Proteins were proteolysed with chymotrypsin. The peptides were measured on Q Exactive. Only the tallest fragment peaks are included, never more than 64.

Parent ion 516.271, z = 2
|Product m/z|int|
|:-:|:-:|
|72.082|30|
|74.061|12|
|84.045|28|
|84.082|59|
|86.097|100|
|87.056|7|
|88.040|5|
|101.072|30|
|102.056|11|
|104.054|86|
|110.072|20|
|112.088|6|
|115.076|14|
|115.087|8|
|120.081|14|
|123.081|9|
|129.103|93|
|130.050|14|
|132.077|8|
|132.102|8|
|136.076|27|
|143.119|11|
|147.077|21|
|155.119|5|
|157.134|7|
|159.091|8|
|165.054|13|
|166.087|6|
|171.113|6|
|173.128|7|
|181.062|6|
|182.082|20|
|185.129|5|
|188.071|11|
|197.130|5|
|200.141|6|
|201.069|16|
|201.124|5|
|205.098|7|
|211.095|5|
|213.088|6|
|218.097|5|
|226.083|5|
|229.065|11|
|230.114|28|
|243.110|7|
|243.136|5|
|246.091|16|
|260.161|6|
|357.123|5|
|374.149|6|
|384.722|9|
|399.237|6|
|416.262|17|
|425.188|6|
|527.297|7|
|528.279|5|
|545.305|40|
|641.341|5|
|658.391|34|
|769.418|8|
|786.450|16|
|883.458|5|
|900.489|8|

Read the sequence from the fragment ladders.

The precursor has m/z 516.271 and charge 2+, which gives a neutral mass of 1030.527 Da.

Start at 19.018 (water plus a proton) and follow the y series from the C-terminus:
y1 147.077: +128.059 = Q
y2 260.161: +113.084 = L/I
y3 416.262: +156.101 = R
y4 545.305: +129.043 = E
y5 658.391: +113.086 = L/I
y6 786.450: +128.059 = Q
y7 900.489: +114.039 = N
Subtract the last y ion from the whole peptide (MH+): 131.05 = M

Series: b; read from: N-terminus; start: a proton (1.007):
b2 246.091: +245.084 = a gap consistent with M + N
b3 374.149: +128.058 = Q

The peptide that matches is MNQLERIQ, with a calculated mass of 1030.523 Da. The ladders do not distinguish L from I.

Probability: 0.99
Marked peaks:
84.045  Imm-E-H2O
86.097  Imm-L/I
87.056  Imm-N
101.072  Imm-Q
102.056  Imm-E
104.054  Imm-M
112.088  Imm-R-NH3
130.050  y1-NH3
147.077  y1
218.097  a2
229.065  b2-NH3
243.110  int NQ
243.136  y2-NH3
246.091  b2
260.161  y2
357.123  b3-NH3
374.149  b3
384.722  y6-H2O++
399.237  y3-NH3
416.262  y3
527.297  y4-H2O
528.279  y4-NH3
545.305  y4
658.391  y5
769.418  y6-NH3
786.450  y6
883.458  y7-NH3
900.489  y7